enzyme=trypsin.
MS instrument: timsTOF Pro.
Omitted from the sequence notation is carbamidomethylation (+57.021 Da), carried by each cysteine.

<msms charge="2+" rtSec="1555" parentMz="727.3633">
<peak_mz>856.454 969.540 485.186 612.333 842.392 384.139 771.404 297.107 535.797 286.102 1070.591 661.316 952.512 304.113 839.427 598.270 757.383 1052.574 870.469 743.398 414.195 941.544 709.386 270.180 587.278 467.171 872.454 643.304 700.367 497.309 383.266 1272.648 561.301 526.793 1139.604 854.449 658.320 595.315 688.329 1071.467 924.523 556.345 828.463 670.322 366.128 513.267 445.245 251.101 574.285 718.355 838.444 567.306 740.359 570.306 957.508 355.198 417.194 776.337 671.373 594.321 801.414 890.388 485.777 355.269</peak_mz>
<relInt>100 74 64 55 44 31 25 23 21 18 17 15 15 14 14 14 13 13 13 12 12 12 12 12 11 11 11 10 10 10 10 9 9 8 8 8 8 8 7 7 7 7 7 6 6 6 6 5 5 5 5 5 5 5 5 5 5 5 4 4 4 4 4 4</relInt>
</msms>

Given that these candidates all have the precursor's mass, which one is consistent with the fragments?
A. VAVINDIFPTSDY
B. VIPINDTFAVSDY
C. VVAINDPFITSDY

C, peptide VVAINDPFITSDY.

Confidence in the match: high, 99%
Peak identities:
270.180: b3
286.102: internal-TSD-H2O
297.107: y2
304.113: internal-TSD
355.269: a4
366.128: y3-H2O
383.266: b4
384.139: y3
414.195: internal-AIND
417.194: internal-ITSD
467.171: y4-H2O
485.186: y4
497.309: b5
594.321: b6-H2O
598.270: y5
612.333: b6
661.316: internal-PFITSD
709.386: b7
718.355: p-H2O^2
828.463: a8
838.444: b8-H2O
839.427: b8-NH3
842.392: y7
856.454: b8
941.544: a9
952.512: b9-NH3
969.540: b9
1052.574: b10-H2O
1070.591: b10
1071.467: y9
1139.604: b11-H2O
1272.648: b12